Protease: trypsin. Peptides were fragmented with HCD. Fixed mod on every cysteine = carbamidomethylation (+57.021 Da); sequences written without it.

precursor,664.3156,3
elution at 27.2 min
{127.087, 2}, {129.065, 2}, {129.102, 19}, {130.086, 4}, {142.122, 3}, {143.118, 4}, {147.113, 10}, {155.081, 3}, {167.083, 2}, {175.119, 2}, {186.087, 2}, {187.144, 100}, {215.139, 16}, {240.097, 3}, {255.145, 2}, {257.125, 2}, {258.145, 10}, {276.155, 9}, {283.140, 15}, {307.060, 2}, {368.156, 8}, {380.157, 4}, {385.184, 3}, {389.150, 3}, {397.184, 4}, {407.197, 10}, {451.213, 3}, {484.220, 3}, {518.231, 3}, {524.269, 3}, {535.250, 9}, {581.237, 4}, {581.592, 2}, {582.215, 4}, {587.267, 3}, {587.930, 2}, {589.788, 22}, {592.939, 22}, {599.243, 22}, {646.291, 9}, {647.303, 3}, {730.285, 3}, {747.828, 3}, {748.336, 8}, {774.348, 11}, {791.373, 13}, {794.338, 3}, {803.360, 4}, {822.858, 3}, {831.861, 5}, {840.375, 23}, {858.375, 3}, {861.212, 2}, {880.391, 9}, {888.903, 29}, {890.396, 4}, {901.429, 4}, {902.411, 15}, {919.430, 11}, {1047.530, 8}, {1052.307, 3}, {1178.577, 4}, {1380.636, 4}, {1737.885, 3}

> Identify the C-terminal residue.
Residue: lysine (K).

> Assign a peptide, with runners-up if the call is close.
TLPGQNSDMKQQQQMEK (confidence 99%)

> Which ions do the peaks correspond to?
187.144,a2
888.903,y15^2
840.375,y14^2
599.243,PGQNSD internal
592.939,y15^3
589.788,y9^2
129.102,y1-H2O
215.139,b2
902.411,y7-NH3
283.140,PGQ internal
791.373,y6
919.430,y7
774.348,y6-NH3
258.145,y2-H2O
407.197,y3
147.113,y1
535.250,y4
880.391,y15-NH3^2
646.291,y5-NH3
276.155,y2
1047.530,y8
831.861,y14-NH3^2
397.184,PGQN internal
803.360,y13-NH3^2
130.086,y1-NH3
1380.636,y11
1178.577,y9
901.429,y7-H2O
524.269,y8^2
747.828,y12^2
451.213,y7-H2O^2
389.150,QME internal
647.303,y10^2
155.081,PG internal
518.231,y4-NH3
385.184,QQQ internal
257.125,QQ internal
186.087,GQ internal
127.087,PG-CO internal